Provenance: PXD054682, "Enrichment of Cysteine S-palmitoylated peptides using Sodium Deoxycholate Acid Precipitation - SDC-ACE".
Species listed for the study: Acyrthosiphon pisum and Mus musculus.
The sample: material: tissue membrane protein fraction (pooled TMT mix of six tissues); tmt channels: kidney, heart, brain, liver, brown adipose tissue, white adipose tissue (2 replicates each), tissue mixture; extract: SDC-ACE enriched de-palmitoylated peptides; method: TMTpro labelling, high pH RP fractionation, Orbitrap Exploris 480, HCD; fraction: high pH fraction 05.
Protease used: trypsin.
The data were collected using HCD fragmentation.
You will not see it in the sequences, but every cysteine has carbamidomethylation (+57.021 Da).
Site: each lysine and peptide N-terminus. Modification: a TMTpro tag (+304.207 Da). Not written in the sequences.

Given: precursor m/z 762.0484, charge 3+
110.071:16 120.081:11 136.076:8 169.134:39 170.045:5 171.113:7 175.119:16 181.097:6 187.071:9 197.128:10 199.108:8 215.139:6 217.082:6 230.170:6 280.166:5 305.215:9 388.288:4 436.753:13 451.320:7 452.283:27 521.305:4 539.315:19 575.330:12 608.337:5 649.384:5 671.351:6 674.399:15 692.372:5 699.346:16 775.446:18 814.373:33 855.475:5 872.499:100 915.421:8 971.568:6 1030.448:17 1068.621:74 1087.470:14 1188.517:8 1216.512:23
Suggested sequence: FSCDTDGEPVPTVTWLR [99%]
PTMs: only the fixed ones | Chemical formula: C95[13C]7H155N23[15N]2O32S | Precursor mass error: +3.0 ppm | Share of listed intensity explained: 88% | Backbone bonds with an ion: 14 of 16 | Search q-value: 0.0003 | From protein: Titin (Ttn, A2ASS6) | Organism: Mus musculus | Stretches of unproven order: T14-L16
Fragment matches: y7 872.499, y9 1068.621, int PV-28 169.134, b4 814.373, b1 452.283, b8 1216.512, b2 539.315, y6 775.446, b6 1030.448, b3 699.346, y1 175.119, y5 674.399, b7 1087.470, y7^2+ 436.753, y4 575.330, immonium F 120.081, int PV 197.128, tag ion 305.215, int GE 187.071, a8 1188.517, int PT 199.108, b5 915.421, int PT-28 171.113, int DT 217.082, y8 971.568, a3 671.351, int PT-18 181.097, y7-17 855.475, b2-18 521.305